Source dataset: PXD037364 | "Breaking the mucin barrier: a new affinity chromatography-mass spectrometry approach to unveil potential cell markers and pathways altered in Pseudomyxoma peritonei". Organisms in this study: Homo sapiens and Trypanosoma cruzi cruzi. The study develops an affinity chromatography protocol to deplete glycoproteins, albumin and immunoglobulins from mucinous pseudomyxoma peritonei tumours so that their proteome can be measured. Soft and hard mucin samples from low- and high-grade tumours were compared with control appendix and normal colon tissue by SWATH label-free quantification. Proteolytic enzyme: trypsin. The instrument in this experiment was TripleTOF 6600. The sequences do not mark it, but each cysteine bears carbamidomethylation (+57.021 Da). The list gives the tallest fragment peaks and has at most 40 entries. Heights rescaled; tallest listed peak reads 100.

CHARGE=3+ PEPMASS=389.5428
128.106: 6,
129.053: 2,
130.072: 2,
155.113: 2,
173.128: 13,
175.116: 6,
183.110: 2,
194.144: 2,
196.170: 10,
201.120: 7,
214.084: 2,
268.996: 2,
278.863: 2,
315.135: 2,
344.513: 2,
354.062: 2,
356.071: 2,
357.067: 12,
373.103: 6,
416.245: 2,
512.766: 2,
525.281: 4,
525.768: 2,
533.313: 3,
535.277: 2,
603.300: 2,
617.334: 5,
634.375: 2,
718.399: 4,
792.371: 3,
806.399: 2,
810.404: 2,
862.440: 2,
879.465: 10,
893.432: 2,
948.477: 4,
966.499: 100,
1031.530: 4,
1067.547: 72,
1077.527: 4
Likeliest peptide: VTSGSTTTTRR
Assignment confidence: 99%
Other possibilities: none
Chemical formula: C45H83N17O19 | Precursor mass error: +1.2 ppm | Intensity explained: 73% | Backbone bonds with an ion: 6 of 10 | Protein: Fibrinogen alpha chain (FGA, P02671) | Residues: 449-459 | Neutral mass: 1165.607 Da | Residues whose order the peaks leave open: G4-T6, T8-R10
Annotated peaks: 173.128 is a_2 | 175.116 is y_1 | 183.110 is b_2-H2O | 201.120 is b_2 | 525.768 is y_10-NH3++ | 533.313 is y_4 | 617.334 is y_5-NH3 | 634.375 is y_5 | 862.440 is y_8-NH3 | 879.465 is y_8 | 948.477 is y_9-H2O | 966.499 is y_9 | 1067.547 is y_10